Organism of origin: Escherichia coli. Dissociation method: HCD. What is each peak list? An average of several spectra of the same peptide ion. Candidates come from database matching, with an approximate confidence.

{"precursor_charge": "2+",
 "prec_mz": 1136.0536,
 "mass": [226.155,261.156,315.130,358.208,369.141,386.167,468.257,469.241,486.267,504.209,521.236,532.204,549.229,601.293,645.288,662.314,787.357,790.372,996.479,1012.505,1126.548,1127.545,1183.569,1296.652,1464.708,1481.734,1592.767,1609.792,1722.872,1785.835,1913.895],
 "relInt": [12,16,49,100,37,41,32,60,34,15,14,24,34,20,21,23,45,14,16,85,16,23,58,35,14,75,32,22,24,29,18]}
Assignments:
* 261.156 = y2
* 358.208 = y3
* 486.267 = y4
* 601.293 = y5
* 787.357 = y7
* 1012.505 = y9
* 1126.548 = y10
* 1183.569 = y11
* 1296.652 = y12
* 1481.734 = y14
* 1609.792 = y15
* 1722.872 = y16
* 315.130 = b3
* 386.167 = b4
* 549.229 = b5
* 662.314 = b6
* 790.372 = b7
* 1785.835 = b17
* 1913.895 = b18
* 468.257 = y4-H2O
* 469.241 = y4-NH3
* 1464.708 = y14-NH3
* 1592.767 = y15-NH3
* 369.141 = b4-NH3
* 532.204 = b5-NH3
* 645.288 = b6-NH3
* 521.236 = a5
* 1127.545 = precursor-NH3++
* 226.155 = internal PK
Candidates, best first:
#1 ANEAYLQGQLGNPKGEDQPNK (99%)
Calculated monoisotopic mass: 2270.0927 Da; Share of listed intensity explained: 97%; Cleavages seen: 14 of 20; Protein match: Fructose-bisphosphate aldolase class 2 (fbaA, P0AB71); Protein positions: 306-326; Order not fixed by the main ion series: A1-E3, G8-Q9, P13-K14, G15-E16, N20-K21